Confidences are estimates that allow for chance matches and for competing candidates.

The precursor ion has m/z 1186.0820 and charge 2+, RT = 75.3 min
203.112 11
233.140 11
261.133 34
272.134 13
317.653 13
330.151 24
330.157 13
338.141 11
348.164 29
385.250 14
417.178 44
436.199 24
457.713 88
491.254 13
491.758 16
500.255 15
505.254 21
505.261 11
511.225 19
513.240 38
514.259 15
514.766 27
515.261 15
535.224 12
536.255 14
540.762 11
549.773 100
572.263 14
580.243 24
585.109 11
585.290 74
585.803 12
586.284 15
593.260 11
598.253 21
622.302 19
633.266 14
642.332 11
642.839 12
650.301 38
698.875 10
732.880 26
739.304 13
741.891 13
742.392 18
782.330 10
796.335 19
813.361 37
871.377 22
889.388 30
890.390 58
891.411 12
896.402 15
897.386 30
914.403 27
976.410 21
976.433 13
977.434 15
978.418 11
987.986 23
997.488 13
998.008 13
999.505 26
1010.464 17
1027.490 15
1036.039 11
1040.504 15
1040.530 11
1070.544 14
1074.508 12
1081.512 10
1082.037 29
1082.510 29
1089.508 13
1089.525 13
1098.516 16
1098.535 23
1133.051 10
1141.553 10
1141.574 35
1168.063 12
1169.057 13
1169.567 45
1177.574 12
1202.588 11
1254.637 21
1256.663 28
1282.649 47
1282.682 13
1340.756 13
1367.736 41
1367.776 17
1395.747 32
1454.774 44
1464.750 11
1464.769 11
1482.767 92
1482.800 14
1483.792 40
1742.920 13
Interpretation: DSGPRHYTIAALLSPYSYSTTA [secure]
Modified residues: none; Chemical formula: C106H159N27O35; Monoisotopic mass: 2370.1492 Da; Matched intensity: 48%; Bonds covered: 12 of 21; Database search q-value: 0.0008; Measured neutral mass: 2370.149 Da
Labelled peaks: 513.240 [b5], 515.261 [int HYTI], 585.290 [b11^2+], 598.253 [int PYSYS], 622.302 [a6], 633.266 [b6-NH3], 650.301 [b6], 732.880 [b14-H2O^2+], 741.891 [b14^2+], 742.392 [b14^2+ M+1], 796.335 [b7-NH3], 813.361 [b7], 871.377 [y8-H2O], 889.388 [y8], 896.402 [b8-H2O], 897.386 [b8-NH3], 914.403 [b8], 976.433 [y9], 977.434 [y9 M+1], 987.986 [b18-H2O^2+], 999.505 [y18-NH3^2+], 1010.464 [b9-NH3], 1027.490 [b9], 1040.504 [b19^2+], 1081.512 [b10-NH3], 1082.037 [b20-H2O^2+], 1082.510 [b20-NH3^2+], 1089.508 [y10], 1098.535 [b10], 1133.051 [b21-NH3^2+], 1141.553 [b21^2+], 1141.574 [a11], 1169.567 [b11], 1177.574 [parent-NH3^2+], 1202.588 [y11], 1282.649 [b12], 1367.736 [a13], 1395.747 [b13], 1454.774 [a14], 1464.750 [b14-H2O], 1482.767 [b14]

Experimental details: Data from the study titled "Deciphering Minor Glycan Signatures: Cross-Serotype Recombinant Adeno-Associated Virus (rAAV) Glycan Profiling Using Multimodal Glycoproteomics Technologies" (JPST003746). Experimental condition: organism: adeno-associated virus (recombinant vector); strain: AAV serotype 5; material: purified recombinant AAV vector preparation. The proteins had been digested by Asp-N. The measurements were made on timsTOF fleX MALDI-2.